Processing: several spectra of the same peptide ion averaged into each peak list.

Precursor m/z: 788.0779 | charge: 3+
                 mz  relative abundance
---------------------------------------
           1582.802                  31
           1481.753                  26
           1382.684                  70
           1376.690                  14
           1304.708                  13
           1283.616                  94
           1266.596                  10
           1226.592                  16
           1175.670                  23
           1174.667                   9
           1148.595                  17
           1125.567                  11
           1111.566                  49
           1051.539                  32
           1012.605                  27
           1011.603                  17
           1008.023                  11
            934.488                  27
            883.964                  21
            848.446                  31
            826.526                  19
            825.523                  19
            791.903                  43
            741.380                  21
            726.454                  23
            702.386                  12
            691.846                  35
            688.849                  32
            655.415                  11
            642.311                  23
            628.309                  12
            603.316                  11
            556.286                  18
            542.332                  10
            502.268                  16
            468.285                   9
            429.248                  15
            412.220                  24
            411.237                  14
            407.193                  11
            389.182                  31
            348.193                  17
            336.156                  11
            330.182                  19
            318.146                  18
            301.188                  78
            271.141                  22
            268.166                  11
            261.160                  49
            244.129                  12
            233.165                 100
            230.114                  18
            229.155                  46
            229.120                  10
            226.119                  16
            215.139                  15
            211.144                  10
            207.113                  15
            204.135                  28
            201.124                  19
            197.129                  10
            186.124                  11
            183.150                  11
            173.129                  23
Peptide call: IFSFTALTVVGDGNGRVGFGYGK (99%)
Molecular formula: C109H164N28O31
Matched intensity: 59%
Backbone bonds with an ion: 13 of 22
From protein: Small ribosomal subunit protein uS5 (rpsE, P0A7W1)
Location: 30-52
Organism: Escherichia coli
Stretches of unproven order: I1-F2, G13-V17, G18-Y21, G22-K23
Annotated peaks:
204.135  y2
628.309  y6
1111.566  y11
556.286  y11++
1226.592  y12
1283.616  y13
642.311  y13++
1382.684  y14
691.846  y14++
1481.753  y15
741.380  y15++
1582.802  y16
791.903  y16++
848.446  y17++
883.964  y18++
934.488  y19++
1008.023  y20++
1051.539  y21++
261.160  b2
348.193  b3
186.124  y2-H2O
407.193  y4-NH3
1266.596  y13-NH3
330.182  b3-H2O
233.165  a2
173.129  int TV-CO
197.129  int LT-H2O
201.124  int TV
215.139  int LT
318.146  int SFT-H2O
336.156  int SFT

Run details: The sample was obtained from Escherichia coli. The technique used to fragment the peptides was HCD.